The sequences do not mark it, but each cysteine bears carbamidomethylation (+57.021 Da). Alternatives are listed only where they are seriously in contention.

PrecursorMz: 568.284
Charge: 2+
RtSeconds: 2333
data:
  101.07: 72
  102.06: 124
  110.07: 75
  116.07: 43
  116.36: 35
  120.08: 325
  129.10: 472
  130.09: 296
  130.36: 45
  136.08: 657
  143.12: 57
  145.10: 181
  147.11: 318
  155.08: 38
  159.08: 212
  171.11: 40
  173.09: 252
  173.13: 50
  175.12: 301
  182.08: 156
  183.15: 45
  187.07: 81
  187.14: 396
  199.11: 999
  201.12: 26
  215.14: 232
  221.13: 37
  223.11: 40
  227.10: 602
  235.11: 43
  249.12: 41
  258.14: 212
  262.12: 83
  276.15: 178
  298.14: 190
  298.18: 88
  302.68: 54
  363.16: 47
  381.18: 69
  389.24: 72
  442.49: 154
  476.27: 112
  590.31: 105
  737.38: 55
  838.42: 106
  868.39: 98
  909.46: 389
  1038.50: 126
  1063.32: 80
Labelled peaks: 147.11 = y1 +K, 276.15 = y2 +E, 389.24 = y3 +L, 476.27 = y4 +S, 590.31 = y5 +N, 737.38 = y6 +F, 838.42 = y7 +T, 909.46 = y8 +A, 1038.50 = y9 +E, 227.10 = b2 +PE, 298.14 = b3 +A, 129.10 = y1-18, 130.09 = y1-17, 258.14 = y2-18, 381.18 = b4-18, 199.11 = a2, 145.10 = int AT-28, 155.08 = int AT-18, 173.09 = int AT, 173.13 = int SL-28, 201.12 = int SL, 221.13 = int TF-28, 249.12 = int TF, 262.12 = int FN, 363.16 = int TFN, 102.06 = imm(E), 120.08 = imm(F)
Shortlist:
- PEATFNSLEK, near certain, 99%
Mods: none; Chemical formula: C50H78N12O18; Theoretical neutral mass: 1134.5557 Da; Source protein: Chaperone protein ClpB (clpB, A0AA87TF51); Location: 154-163; Residues whose order the peaks leave open: none

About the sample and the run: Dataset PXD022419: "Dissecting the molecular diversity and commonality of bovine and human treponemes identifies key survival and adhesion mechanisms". Recorded for this sample: material: cell pellet. The proteins were cleaved with trypsin. Instrument | Q Exactive.